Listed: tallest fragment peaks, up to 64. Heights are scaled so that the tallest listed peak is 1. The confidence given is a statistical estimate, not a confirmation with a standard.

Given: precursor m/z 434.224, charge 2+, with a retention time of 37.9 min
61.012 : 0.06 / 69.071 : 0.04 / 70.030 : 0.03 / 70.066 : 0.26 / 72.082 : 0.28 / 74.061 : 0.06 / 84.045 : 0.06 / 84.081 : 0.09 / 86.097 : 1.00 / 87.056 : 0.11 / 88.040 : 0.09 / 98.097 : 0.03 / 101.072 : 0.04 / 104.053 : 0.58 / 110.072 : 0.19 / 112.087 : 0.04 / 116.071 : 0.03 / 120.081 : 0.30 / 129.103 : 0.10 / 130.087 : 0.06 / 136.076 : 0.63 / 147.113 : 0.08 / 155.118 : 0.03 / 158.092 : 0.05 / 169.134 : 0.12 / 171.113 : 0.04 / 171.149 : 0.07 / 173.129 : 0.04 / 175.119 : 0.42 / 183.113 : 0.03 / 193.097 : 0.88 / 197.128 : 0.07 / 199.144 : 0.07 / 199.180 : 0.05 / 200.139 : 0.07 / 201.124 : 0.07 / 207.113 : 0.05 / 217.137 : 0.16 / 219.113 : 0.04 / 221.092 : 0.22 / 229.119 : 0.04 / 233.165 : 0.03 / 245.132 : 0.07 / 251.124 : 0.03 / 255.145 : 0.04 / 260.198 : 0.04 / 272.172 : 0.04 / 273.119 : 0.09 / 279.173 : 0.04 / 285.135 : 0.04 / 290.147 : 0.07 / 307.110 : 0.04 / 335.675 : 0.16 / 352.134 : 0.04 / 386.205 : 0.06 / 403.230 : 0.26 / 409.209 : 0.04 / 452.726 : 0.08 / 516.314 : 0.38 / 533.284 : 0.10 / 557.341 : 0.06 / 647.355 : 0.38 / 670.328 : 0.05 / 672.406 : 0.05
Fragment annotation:
- y1+ +R, 175.119
- y2+ +D, 290.147
- y3+ +L, 403.230
- y4+ +L, 516.314
- y5+ +M, 647.355
- b2+ +GY, 221.092
- b3+ +M, 352.134
- y1-NH3+, 158.092
- y2-NH3+, 273.119
- y3-NH3+, 386.205
- a2+, 193.097
- int LD-CO, 201.124
- int ML-CO, 217.137
- int LD, 229.119
- int ML, 245.132
- imm L/I, 86.097
- imm D, 88.040
- imm M, 104.053
- imm R-NH3, 112.087
- imm Y, 136.076
Candidate peptides:
- GYMLLDR (almost certain, 99%)
Molecular formula: C38H62N10O11S | Intensity explained: 62% | Bond coverage: 5 of 6 | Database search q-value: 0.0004 | Order not shown by the fragments: G1-Y2

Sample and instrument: For digestion, trypsin was used. The experiment used HCD for fragmentation.